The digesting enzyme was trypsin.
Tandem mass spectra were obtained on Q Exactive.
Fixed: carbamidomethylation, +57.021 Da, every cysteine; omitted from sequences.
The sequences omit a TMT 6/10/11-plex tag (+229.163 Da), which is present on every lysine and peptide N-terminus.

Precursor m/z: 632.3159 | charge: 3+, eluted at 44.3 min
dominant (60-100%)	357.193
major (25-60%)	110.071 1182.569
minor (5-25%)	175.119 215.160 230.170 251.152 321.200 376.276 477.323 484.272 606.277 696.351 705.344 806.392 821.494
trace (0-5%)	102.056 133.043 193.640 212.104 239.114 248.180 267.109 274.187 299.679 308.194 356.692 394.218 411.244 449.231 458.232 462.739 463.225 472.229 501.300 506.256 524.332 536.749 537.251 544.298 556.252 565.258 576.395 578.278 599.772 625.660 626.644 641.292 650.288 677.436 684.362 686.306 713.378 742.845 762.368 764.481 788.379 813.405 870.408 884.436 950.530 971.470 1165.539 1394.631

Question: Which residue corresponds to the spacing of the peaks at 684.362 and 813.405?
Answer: The spacing of 129.043 matches glutamate (E), whose residue mass is 129.043.

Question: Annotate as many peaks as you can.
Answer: 102.056: E immonium, 110.071: H immonium, 133.043: C(cam) immonium, 175.119: y1, 193.640: b1++, 212.104: internal PN, 230.170: intact tag, 251.152: b2++, 274.187: y2, 299.679: b3++, 357.193: b4++, 394.218: y3-NH3, 411.244: y3, 462.739: b6++, 484.272: b2-NH3, 501.300: b2, 506.256: b7++, 524.332: y4, 626.644: p-NH3+++, 684.362: y5, 686.306: b10++, 696.351: b4-NH3, 713.378: b4, 742.845: b11++, 813.405: y6, 884.436: y7, 971.470: y8, 1165.539: y10-NH3, 1182.569: y10, 1394.631: y12

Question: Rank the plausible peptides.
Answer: RDPDPNSAECLHVR [confident, 99%]

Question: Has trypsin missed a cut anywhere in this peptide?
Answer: Uncut after R1; total 1.